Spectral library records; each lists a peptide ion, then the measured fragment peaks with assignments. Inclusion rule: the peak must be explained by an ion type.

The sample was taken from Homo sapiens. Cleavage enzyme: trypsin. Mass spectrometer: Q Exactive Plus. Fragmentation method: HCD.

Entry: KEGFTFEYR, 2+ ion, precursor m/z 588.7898
102.055,"20" E immonium
120.081,"38" F immonium
136.076,"100" Y immonium
158.092,"8" y1-17
175.119,"34" y1
240.135,"10" b2-18
258.144,"7" b2
338.183,"10" y2
715.343,"7" y5
919.429,"26" y7
1048.477,"18" y8
Confidence: near certain

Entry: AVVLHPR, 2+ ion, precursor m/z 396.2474
110.071,"64" H immonium
112.087,"7" R-17 immonium
143.118,"97" a2
158.091,"7" y1-17
171.113,"43" b2
175.119,"69" y1
251.149,"17" internal LH
255.145,"19" y2-17
270.181,"10" b3
272.172,"40" y2
311.195,"9" y5(2+)
350.219,"14" internal VLH
409.232,"43" y3
522.315,"57" y4
621.382,"100" y5
Confidence: near certain